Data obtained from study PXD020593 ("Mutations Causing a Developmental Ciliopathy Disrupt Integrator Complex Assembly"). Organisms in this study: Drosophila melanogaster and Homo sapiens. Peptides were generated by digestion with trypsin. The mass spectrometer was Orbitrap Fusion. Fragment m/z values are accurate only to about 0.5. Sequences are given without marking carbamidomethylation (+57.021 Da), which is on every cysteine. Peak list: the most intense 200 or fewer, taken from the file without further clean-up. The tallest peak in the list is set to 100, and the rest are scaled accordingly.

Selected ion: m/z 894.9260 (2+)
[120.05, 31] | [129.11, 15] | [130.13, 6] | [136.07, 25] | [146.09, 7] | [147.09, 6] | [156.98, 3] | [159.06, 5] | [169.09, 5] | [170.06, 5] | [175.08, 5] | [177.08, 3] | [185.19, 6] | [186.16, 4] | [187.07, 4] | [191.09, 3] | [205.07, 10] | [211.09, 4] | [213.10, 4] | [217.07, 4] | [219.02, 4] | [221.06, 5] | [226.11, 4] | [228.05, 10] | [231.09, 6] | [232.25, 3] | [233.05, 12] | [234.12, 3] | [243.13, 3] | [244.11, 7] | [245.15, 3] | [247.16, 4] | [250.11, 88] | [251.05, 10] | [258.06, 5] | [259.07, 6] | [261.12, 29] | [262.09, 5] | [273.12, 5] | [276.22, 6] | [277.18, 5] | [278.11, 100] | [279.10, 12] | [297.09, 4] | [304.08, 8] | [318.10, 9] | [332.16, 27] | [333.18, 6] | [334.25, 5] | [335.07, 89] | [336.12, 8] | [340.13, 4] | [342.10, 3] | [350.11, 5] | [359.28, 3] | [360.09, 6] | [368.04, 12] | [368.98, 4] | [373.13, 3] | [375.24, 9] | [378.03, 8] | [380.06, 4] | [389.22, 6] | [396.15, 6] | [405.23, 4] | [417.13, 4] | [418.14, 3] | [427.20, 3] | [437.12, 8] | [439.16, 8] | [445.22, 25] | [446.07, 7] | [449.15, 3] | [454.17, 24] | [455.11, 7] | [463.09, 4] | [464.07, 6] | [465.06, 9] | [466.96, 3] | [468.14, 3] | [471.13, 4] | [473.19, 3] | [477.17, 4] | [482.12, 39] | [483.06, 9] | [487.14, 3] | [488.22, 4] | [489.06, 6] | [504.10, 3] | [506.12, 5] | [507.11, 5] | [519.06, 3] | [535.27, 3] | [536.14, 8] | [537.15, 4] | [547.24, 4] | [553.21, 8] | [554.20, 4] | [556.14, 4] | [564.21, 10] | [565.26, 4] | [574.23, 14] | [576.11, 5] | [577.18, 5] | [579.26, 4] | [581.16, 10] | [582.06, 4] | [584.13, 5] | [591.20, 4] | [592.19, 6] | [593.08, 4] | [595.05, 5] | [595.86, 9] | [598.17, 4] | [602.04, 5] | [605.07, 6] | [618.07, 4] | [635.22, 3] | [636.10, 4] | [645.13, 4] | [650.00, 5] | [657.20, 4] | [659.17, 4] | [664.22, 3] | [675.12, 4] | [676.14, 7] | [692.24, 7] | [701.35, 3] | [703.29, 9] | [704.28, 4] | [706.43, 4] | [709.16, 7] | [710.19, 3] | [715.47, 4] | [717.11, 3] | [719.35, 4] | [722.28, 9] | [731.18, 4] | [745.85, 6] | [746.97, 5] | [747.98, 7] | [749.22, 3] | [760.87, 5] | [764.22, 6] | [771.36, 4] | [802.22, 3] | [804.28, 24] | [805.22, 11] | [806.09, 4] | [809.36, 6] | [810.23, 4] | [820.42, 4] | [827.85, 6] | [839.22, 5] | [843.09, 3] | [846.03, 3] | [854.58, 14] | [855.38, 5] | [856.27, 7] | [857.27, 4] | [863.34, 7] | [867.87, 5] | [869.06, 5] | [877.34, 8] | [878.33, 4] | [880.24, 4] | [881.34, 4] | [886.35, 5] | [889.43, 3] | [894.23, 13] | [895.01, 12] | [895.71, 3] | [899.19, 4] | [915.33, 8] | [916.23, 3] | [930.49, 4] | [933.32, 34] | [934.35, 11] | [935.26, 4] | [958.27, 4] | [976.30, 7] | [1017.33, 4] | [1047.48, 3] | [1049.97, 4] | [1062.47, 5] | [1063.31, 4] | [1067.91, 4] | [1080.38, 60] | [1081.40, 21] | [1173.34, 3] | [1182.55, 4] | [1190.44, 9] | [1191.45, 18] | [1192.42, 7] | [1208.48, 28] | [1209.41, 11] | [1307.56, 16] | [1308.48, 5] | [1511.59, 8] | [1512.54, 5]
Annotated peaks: 261.12 -> y2; 332.16 -> y3; 445.22 -> y4; 574.23 -> y5; 703.29 -> y6; 804.28 -> y7; 933.32 -> y8; 1080.38 -> y9; 1208.48 -> y10; 1307.56 -> y11; 278.11 -> b2; 335.07 -> b3; 482.12 -> b4; 581.16 -> b5; 709.16 -> b6; 856.27 -> b7; 129.11 -> y1-H2O; 427.20 -> y4-H2O; 915.33 -> y8-H2O; 1062.47 -> y9-H2O; 1190.44 -> y10-H2O; 1191.45 -> y10-NH3; 595.86 -> y10-H2O(2+); 318.10 -> b3-NH3; 464.07 -> b4-H2O; 465.06 -> b4-NH3; 564.21 -> b5-NH3; 692.24 -> b6-NH3; 250.11 -> a2; 454.17 -> a4; 553.21 -> a5; 120.05 -> F immonium; 136.07 -> Y immonium; 446.07 -> y4 M+1; 483.06 -> b4 M+1; 565.26 -> b5-NH3 M+1; 582.06 -> b5 M+1; 704.28 -> y6 M+1; 710.19 -> b6 M+1; 805.22 -> y7 M+1; 857.27 -> b7 M+1; 916.23 -> y8-H2O M+1; 934.35 -> y8 M+1; 1081.40 -> y9 M+1; 1192.42 -> y10-NH3 M+1; 1209.41 -> y10 M+1; 1308.48 -> y11 M+1
Best candidate: NYGFVQFETEELANK
Probability: 99%
Monoisotopic mass: 1787.8366 Da | Explained intensity: 54% | Backbone bonds with an ion: 12 of 14 | From protein: HL05936p (Neos, Q7KLX0) | Order not shown by the fragments: N1-Y2, N14-K15